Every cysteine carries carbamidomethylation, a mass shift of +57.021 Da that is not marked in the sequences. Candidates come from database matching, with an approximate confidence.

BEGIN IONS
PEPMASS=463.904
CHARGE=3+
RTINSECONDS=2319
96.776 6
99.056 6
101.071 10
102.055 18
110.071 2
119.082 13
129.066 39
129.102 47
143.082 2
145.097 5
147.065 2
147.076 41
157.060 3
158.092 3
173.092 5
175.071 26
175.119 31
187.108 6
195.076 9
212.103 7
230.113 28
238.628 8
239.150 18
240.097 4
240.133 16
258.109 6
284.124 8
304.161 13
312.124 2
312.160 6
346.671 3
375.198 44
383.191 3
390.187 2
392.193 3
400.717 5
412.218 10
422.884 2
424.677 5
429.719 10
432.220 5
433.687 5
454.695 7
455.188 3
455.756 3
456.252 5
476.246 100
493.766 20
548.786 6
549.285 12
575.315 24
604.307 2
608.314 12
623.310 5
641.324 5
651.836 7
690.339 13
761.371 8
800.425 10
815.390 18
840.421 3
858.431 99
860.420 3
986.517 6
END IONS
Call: SSTQKPADVTAER 99%
Mods: none
Calculated monoisotopic mass: 1388.6896 Da
Bonds covered: 11 of 12
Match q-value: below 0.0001
Protein: Protein TrbI (trbI, P18006)
Order not shown by the fragments: T3-Q4
Peak annotations:
mz,ion
175.119,y1
304.161,y2
375.198,y3
476.246,y4
238.628,y4^2+
575.315,y5
690.339,y6
761.371,y7
858.431,y8
429.719,y8^2+
986.517,y9
493.766,y9^2+
608.314,y11^2+
651.836,y12^2+
175.071,b2
815.390,b8
158.092,y1-NH3
230.113,y4-NH3^2+
840.421,y8-H2O
548.786,y10-H2O^2+
549.285,y10-NH3^2+
157.060,b2-H2O
258.109,b3-H2O
147.076,a2
145.097,internal TA-CO
173.092,internal TA
284.124,internal PAD
383.191,internal PADV
412.218,internal KPAD
101.071,Imm-Q
102.055,Imm-E

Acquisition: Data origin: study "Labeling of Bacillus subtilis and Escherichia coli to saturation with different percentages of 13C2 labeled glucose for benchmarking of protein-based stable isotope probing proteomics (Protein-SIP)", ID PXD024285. The study's record names Escherichia coli and Bacillus subtilis subsp. subtilis 6051-HGW. Benchmark for protein-based stable isotope probing: Escherichia coli and Bacillus subtilis pure cultures were grown to saturation labeling with glucose in which 0 to 10% was replaced by single-carbon labeled 13C2 glucose (eight levels, triplicate cultures). Proteomes were measured to test algorithms estimating 13C content of peptides. Recorded for this sample: strain: K12; material: cells; medium: M9 minimal medium with glucose; treatment: glucose-2-13C labeling; dose: 0% 13C2 glucose (natural abundance). Cleavage enzyme: trypsin. The fragmentation method was HCD, and the measurements were made on Q Exactive Plus.